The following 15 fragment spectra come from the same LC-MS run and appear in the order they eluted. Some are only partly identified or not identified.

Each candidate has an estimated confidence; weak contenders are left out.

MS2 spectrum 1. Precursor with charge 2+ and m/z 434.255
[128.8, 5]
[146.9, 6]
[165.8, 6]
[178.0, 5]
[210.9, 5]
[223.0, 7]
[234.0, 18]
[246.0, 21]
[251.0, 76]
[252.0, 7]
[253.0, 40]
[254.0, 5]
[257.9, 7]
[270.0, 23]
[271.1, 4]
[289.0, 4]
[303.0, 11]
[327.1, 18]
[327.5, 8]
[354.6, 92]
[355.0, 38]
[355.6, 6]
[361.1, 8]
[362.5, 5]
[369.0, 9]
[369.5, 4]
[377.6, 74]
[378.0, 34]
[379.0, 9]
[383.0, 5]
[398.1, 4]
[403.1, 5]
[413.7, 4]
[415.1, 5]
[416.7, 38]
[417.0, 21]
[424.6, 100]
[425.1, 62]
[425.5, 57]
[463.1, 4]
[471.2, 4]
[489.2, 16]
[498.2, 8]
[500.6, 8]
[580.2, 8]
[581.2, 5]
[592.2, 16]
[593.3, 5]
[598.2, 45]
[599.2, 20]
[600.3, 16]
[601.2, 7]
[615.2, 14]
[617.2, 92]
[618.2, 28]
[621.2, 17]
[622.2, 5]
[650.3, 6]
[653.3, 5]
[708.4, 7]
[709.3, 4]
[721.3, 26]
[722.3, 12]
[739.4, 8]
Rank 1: LHQSIAAK 90%
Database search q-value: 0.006; Residues the ladder does not order: S4-I5
Peak annotations: {"y1": 146.9, "a2": 223.0, "b2": 251.0, "y3": 289.0, "b3-H2O": 361.1, "y7^2": 377.6, "prec-H2O^2": 425.1, "y5-H2O": 471.2, "y5": 489.2, "y6": 617.2, "y6 isotope": 618.2, "b6": 650.3, "b7": 721.3, "b7 isotope": 722.3}

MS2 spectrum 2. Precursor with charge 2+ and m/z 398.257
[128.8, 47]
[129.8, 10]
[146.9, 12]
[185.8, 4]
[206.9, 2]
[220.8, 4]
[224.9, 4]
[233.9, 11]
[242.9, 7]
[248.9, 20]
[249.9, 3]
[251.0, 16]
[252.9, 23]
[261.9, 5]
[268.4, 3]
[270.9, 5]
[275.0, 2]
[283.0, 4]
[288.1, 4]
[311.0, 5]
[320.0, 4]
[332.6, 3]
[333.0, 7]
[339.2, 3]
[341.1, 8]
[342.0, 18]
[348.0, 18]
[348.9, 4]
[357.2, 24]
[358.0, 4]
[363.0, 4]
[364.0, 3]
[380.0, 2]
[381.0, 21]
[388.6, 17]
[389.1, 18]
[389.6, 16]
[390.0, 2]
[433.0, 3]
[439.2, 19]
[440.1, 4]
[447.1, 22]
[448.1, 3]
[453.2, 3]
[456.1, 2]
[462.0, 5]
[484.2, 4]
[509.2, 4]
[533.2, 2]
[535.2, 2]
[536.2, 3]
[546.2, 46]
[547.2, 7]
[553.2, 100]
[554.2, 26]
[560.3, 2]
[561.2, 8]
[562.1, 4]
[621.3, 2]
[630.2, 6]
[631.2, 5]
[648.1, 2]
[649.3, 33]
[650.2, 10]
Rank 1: GGKPVPLK 85%
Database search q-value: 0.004; Residues the ladder does not order: G1-K3, P4-V5, P6-L7
Peak annotations: {"y1-H2O": 128.8, "y1": 146.9, "b3-H2O": 224.9, "b3": 242.9, "y3": 357.2, "y3 isotope": 358.0, "prec-H2O^2": 389.1, "b5": 439.2, "b5 isotope": 440.1, "y5": 553.2, "y5 isotope": 554.2, "b7": 649.3, "b7 isotope": 650.2}

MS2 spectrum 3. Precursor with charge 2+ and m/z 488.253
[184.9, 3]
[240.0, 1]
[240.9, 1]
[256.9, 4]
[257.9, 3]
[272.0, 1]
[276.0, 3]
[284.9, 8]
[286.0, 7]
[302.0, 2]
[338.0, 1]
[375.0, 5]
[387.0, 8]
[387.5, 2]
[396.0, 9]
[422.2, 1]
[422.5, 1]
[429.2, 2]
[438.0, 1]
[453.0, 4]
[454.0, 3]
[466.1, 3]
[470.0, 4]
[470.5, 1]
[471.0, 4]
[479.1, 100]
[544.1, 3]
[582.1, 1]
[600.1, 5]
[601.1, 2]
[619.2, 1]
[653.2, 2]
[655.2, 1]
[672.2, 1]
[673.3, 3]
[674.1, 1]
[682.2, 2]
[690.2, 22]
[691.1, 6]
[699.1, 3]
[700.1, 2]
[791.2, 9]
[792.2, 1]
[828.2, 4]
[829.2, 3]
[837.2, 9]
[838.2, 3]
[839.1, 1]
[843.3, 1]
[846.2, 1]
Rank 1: LATPTTDEK 35%
Peak annotations: {"b2": 184.9, "y2": 276.0, "b3": 286.0, "y7^2": 396.0, "b5-H2O": 466.1, "prec-H2O^2": 479.1, "y6": 690.2, "y6 isotope": 691.1, "y7": 791.2, "y7 isotope": 792.2, "b8": 829.2}

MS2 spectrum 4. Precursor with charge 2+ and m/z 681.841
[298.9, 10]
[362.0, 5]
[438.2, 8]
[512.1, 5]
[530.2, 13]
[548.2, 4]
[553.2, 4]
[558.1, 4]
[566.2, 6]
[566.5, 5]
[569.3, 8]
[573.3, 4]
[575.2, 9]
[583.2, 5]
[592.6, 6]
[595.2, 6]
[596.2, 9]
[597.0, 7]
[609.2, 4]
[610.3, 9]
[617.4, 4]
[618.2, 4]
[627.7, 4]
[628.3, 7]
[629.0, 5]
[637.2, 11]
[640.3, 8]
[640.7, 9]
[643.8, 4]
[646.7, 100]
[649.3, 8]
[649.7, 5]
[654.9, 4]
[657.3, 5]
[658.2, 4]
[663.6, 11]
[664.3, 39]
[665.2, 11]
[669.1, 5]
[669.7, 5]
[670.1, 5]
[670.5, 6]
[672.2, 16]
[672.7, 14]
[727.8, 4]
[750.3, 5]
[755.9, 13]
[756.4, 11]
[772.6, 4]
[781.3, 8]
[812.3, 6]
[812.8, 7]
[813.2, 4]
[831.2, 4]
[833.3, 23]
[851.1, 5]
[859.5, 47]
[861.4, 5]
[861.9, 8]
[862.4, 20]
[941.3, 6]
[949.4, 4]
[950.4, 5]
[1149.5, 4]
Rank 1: no reliable match

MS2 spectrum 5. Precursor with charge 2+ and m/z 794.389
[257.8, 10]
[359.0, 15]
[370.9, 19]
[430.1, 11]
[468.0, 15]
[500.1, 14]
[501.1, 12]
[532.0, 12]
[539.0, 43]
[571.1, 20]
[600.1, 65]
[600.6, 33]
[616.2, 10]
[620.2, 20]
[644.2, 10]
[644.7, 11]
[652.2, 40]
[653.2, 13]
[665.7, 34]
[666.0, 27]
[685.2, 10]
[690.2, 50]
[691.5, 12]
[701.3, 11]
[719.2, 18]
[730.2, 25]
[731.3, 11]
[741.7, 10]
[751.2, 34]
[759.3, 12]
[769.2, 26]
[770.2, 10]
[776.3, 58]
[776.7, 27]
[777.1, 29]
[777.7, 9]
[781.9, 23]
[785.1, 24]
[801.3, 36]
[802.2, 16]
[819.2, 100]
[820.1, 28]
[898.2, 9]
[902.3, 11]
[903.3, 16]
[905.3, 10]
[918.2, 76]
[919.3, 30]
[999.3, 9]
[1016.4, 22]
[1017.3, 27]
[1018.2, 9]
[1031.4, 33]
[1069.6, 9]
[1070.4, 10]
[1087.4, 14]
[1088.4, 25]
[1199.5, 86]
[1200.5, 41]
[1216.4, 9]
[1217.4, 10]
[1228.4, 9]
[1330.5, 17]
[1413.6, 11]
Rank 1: EQMPALVEGTEQAGK 95%
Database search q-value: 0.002; Residues the ladder does not order: E1-Q2, P4-A5, G9-T10, E11-K15
Peak annotations: {"b2": 257.8, "b3-H2O": 370.9, "b4-H2O": 468.0, "y5": 532.0, "b5-H2O": 539.0, "y12^2": 600.1, "b6-H2O": 652.2, "y13^2": 665.7, "y7": 690.2, "b7-H2O": 751.2, "b7": 769.2, "b7 isotope": 770.2, "y8": 819.2, "y8 isotope": 820.1, "b8": 898.2, "y9": 918.2, "y9 isotope": 919.3, "y10": 1031.4, "y12": 1199.5, "y12 isotope": 1200.5, "y13": 1330.5}

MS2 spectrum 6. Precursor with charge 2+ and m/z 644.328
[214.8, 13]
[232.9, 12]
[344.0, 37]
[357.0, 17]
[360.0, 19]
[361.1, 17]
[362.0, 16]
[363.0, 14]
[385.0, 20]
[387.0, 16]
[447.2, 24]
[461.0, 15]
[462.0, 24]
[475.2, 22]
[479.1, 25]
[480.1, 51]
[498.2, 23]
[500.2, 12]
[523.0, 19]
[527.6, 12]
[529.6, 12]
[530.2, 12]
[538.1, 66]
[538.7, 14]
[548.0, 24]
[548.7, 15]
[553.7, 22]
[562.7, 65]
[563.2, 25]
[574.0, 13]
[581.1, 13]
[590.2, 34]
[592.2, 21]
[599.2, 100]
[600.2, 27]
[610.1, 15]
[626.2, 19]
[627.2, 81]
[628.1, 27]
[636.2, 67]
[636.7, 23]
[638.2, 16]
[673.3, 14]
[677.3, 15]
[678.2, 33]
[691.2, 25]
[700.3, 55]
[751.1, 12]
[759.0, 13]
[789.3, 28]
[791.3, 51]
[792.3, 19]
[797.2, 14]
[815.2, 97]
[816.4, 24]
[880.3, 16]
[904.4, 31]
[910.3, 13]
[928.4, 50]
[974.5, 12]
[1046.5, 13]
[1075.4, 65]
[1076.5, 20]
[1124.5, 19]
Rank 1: no peptide assigned

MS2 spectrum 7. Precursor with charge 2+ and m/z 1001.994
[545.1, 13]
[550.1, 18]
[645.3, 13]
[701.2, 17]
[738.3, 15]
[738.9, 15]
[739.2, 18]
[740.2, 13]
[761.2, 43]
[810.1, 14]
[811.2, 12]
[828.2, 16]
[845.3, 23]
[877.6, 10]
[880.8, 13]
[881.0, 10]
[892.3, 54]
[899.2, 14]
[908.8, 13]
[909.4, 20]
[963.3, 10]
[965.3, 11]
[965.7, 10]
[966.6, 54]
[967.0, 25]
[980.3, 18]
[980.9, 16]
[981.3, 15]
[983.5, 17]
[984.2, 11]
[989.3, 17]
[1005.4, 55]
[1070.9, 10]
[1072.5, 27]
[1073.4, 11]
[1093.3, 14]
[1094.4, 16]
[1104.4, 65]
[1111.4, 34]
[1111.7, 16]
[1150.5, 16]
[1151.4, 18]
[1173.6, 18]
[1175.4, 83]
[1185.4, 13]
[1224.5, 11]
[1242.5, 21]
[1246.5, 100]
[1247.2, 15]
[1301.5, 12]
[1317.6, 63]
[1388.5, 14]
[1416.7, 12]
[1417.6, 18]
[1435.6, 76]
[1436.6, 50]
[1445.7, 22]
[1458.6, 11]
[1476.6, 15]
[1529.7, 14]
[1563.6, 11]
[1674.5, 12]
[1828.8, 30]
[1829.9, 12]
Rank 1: unidentified

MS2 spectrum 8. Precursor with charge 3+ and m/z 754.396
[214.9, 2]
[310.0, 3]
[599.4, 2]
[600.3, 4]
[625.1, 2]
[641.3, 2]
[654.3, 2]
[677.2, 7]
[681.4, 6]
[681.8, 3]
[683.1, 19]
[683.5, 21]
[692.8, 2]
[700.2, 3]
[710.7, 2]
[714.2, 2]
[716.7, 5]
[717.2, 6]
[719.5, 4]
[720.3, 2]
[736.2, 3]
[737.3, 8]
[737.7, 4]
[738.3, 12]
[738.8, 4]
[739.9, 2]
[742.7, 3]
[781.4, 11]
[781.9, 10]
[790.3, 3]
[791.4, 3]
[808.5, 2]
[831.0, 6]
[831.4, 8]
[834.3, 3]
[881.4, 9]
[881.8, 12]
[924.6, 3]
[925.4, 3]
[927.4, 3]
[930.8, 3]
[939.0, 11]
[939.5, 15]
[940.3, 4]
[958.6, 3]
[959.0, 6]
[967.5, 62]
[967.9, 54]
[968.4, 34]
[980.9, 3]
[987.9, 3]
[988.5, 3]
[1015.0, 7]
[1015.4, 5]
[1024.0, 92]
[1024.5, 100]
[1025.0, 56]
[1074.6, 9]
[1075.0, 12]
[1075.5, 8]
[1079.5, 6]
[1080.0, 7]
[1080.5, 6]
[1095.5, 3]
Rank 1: ITIGDTVSIIEERPEGWAFK 99%
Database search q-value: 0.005; Source protein: MOSC domain-containing protein (HLI17_06260, A0A7Y2W472); Protein positions: 261-280; Residues the ladder does not order: I10-R13, E15-K20
Peak annotations: {"y11^2": 681.4, "y18^3": 683.1, "y6": 737.3, "y12^2": 738.3, "y13^2": 781.4, "y14^2": 831.0, "y7": 834.3, "y15^2": 881.8, "y16^2": 939.0, "y17^2": 967.5, "y18^2": 1024.5, "y19^2": 1075.0}

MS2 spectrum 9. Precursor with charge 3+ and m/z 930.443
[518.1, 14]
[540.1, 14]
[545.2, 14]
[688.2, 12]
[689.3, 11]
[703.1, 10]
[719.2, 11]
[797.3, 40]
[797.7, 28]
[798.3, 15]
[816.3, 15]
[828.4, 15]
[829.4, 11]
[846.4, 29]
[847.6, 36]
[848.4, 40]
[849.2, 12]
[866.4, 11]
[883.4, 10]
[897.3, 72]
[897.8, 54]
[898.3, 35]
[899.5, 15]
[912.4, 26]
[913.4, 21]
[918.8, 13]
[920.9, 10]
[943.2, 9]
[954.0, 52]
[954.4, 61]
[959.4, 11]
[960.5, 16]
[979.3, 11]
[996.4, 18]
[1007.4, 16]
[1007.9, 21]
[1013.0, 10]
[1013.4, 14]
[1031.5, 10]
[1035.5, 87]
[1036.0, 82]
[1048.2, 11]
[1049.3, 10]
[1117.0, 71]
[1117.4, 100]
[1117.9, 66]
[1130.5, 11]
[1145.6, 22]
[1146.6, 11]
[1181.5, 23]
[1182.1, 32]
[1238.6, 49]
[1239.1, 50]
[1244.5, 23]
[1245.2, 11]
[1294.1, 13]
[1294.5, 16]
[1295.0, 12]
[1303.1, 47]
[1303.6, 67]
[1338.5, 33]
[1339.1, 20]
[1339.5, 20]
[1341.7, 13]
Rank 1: IAENEYYLVTGTGFATHDFDWIAR 45%; IAENEYYIVTGTGFATHDFDWIAR 45%
Peak annotations under the best match: {"y4": 545.2, "y14^2": 797.3, "y15^2": 848.4, "b7-NH3 or b16^2": 866.4, "b7": 883.4, "y16^2": 897.3, "y17^2": 954.4, "b8": 996.4, "y18^2": 1035.5, "y19^2": 1117.4, "y20^2": 1181.5, "y21^2": 1238.6, "y22^2": 1303.1, "y23^2": 1338.5}

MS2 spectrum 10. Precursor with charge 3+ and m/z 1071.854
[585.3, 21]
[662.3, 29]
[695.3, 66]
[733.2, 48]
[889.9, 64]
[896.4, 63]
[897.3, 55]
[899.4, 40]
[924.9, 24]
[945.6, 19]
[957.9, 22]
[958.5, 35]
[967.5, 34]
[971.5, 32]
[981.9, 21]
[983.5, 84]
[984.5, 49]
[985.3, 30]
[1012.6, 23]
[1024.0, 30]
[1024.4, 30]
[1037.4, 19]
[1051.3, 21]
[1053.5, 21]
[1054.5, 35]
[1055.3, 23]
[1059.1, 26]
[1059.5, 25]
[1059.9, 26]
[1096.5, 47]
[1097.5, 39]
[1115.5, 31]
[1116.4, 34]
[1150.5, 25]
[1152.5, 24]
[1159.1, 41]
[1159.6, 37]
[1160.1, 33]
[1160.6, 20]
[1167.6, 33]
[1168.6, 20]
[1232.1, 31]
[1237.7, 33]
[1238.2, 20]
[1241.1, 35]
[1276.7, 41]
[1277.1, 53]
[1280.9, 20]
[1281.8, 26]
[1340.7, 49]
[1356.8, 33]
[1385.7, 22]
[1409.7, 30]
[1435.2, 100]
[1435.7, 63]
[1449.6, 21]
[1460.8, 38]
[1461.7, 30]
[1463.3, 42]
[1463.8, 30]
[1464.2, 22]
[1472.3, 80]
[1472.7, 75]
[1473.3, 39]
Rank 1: no reliable match

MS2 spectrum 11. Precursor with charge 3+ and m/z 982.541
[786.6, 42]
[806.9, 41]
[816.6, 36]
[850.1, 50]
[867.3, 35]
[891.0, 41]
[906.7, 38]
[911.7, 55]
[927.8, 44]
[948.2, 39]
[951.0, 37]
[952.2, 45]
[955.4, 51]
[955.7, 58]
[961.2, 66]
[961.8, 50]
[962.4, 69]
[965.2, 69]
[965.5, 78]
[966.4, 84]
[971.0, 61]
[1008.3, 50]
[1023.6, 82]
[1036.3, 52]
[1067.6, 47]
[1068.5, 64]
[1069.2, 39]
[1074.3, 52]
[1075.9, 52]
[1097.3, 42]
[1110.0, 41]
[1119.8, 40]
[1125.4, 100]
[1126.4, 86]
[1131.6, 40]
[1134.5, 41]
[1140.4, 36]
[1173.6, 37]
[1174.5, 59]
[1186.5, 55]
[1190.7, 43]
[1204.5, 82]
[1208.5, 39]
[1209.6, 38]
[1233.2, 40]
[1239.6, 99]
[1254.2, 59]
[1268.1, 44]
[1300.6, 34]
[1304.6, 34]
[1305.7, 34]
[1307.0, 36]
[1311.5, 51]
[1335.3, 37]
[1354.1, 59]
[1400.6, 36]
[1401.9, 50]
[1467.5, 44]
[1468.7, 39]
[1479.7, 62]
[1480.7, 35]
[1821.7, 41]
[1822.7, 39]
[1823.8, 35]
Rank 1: no reliable match

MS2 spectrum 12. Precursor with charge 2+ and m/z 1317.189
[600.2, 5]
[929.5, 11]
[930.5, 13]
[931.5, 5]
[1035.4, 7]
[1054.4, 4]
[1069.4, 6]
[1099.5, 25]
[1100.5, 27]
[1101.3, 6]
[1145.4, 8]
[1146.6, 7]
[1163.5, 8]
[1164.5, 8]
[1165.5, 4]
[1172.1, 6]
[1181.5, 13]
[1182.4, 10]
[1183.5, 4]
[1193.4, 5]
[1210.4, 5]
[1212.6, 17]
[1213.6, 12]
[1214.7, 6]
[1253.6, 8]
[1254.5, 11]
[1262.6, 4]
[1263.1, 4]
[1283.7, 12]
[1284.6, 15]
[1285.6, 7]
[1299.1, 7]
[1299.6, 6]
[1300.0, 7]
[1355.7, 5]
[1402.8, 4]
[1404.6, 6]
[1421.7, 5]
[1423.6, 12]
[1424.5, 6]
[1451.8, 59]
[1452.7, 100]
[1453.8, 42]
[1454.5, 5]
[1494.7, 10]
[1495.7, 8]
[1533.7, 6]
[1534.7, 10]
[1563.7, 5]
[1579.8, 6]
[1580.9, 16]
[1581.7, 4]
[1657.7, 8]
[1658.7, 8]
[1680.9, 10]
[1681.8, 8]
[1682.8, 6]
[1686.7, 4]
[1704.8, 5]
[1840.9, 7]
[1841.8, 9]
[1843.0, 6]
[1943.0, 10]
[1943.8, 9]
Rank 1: not identified

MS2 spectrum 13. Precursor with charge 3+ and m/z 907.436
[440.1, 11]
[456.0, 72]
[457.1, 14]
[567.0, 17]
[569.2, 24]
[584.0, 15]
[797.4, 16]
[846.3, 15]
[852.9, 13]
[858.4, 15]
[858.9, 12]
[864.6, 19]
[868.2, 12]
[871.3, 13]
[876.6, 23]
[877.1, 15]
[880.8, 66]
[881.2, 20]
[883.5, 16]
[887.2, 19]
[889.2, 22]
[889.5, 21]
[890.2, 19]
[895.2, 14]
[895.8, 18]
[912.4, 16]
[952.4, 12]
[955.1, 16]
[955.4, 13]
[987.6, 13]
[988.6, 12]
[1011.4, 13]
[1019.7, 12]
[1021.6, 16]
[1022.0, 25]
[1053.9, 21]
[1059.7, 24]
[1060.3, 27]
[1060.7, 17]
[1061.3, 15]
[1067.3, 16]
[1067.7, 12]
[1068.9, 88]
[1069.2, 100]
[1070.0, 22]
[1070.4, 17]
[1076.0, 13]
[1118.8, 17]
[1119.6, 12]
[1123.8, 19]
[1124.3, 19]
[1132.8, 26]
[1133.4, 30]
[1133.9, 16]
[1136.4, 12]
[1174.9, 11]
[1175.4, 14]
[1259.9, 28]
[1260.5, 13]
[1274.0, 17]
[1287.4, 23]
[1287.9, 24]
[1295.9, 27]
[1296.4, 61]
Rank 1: no reliable match

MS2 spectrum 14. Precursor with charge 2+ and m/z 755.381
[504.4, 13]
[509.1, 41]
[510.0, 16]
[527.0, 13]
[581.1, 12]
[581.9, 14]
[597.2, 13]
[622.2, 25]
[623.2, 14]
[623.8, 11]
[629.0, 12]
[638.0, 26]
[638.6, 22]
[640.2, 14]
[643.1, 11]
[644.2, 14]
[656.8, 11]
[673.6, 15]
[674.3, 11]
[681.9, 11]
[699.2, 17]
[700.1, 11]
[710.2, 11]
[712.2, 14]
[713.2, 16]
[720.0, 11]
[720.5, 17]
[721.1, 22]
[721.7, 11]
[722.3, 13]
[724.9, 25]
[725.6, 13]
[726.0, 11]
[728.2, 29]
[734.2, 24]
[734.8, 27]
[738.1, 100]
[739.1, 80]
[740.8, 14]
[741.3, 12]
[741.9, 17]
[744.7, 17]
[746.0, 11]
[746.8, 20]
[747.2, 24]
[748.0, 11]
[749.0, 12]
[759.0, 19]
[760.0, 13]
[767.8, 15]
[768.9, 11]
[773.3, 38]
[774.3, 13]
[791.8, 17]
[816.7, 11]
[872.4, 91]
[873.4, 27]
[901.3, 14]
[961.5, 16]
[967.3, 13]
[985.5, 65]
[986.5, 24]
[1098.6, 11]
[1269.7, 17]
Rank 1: unidentified

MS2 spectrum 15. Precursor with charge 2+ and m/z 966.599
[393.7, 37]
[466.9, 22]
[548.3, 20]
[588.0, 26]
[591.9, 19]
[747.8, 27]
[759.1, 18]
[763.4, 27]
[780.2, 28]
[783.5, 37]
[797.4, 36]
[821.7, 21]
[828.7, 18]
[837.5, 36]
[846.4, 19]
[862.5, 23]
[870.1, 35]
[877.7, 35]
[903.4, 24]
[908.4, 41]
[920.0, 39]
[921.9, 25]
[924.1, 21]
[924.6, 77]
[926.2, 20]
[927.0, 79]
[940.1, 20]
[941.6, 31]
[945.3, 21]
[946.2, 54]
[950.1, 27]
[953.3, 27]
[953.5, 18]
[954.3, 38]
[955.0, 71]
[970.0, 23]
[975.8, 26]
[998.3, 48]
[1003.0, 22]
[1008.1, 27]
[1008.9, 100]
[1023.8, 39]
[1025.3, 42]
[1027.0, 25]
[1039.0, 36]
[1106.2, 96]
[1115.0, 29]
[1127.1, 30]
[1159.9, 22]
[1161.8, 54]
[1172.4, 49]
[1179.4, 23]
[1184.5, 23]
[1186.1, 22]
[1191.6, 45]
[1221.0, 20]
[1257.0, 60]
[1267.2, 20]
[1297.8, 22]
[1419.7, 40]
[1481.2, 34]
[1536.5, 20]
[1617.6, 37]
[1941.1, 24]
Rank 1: not identified

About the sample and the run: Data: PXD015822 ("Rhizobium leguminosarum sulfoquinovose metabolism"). This one is from Rhizobium cf. leguminosarum. Recorded for this sample: material: whole cell lysate; treatment: sulfoquinovose. Proteins were digested with trypsin. For these measurements the instrument was LTQ Orbitrap Elite and fragmentation was done by CID. Fragments were measured at unit resolution, so match them within 0.5 m/z.